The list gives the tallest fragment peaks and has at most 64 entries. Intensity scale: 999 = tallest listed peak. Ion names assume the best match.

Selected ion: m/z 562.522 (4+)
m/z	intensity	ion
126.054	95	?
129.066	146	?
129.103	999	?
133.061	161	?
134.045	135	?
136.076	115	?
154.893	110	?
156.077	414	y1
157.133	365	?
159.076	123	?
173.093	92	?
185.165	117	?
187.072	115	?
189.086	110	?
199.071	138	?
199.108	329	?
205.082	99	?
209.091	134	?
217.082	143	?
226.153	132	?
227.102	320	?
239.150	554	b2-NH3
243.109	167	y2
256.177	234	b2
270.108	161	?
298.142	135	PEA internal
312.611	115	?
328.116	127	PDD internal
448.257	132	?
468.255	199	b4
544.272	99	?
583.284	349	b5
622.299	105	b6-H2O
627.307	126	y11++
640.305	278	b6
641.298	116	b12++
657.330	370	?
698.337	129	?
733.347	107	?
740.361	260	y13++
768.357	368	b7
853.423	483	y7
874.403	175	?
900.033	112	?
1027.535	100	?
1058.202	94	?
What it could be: {"VRPDDGQPEASELPKQEQSH": "99%"}
Share of listed intensity explained: 41%
Backbone bonds with an ion: 10 of 19
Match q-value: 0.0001

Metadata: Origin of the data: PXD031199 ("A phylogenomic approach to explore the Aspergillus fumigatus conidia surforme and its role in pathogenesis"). The sample: material: conidial surface peptides (trypsin shaving); medium: potato dextrose agar. enzyme=trypsin. Acquisition was done on Q Exactive HF.